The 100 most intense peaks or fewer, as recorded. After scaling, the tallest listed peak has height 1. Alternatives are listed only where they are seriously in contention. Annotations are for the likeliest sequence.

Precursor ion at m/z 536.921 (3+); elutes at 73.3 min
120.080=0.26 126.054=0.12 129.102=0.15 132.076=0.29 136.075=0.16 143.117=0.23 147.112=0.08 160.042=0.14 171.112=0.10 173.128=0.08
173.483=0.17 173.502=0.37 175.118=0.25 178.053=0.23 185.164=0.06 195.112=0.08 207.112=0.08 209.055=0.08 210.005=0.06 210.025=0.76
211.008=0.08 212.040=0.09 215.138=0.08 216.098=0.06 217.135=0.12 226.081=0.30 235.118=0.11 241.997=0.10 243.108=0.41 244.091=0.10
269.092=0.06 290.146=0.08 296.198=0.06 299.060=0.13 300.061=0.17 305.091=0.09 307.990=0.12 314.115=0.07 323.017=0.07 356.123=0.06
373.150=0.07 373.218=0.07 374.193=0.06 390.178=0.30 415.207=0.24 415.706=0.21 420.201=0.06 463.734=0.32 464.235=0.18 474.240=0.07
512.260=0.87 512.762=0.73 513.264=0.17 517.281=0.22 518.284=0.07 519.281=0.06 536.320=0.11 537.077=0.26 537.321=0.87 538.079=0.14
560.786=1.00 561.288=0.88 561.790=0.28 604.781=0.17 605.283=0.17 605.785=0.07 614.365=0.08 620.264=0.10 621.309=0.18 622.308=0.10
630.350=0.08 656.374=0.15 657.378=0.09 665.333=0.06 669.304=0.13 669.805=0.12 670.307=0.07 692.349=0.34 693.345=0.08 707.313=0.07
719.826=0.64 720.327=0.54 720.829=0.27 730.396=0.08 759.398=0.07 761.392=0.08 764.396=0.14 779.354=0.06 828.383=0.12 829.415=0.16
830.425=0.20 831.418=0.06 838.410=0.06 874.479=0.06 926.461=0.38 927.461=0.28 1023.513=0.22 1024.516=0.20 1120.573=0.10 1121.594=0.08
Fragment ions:
m/z 719.826: y12++
m/z 720.327: y12++ M+1
m/z 720.829: y12++ M+2
m/z 175.118: y1
m/z 143.117: a2
m/z 604.781: y10++
m/z 605.283: y10++ M+1
m/z 669.304: y11++
m/z 669.805: y11++ M+1
m/z 620.264: y5
m/z 171.112: b2
m/z 290.146: y2
m/z 605.785: y10++ M+2
m/z 670.307: y11++ M+2
m/z 779.354: b7
Rank 1: AVTELNEPLSNEDR plus a sodium ion in place of a proton (+21.982 Da), site not determined, 40% / other, 60%
Observed mass: 1607.741 Da

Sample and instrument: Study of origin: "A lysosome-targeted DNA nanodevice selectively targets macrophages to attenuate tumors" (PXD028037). Sample from Mus musculus. The protease used was trypsin. Acquisition: HCD on Orbitrap Fusion Lumos.